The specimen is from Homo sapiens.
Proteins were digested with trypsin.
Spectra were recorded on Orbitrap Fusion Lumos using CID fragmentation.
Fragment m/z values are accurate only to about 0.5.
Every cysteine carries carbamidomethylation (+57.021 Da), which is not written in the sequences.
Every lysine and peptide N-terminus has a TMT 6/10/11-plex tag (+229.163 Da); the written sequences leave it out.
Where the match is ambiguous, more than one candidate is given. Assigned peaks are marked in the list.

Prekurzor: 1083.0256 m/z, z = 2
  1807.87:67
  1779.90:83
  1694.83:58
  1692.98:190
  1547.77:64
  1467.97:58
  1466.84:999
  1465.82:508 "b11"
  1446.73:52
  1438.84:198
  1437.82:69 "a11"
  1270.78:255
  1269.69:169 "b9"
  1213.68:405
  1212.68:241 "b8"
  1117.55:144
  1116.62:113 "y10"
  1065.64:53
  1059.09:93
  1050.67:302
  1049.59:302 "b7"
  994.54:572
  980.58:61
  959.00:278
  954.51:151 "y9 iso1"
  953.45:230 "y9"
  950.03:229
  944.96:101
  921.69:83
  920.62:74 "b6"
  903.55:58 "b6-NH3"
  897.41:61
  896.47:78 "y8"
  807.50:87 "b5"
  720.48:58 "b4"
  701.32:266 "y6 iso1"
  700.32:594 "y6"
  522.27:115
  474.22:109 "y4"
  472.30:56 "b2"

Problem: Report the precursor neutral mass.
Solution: 2164.037 Da [(m/z − 1.00728) × 2].

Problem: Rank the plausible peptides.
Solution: EIFTSLEYGPVPESHAC
Match confidence: very strong, 99%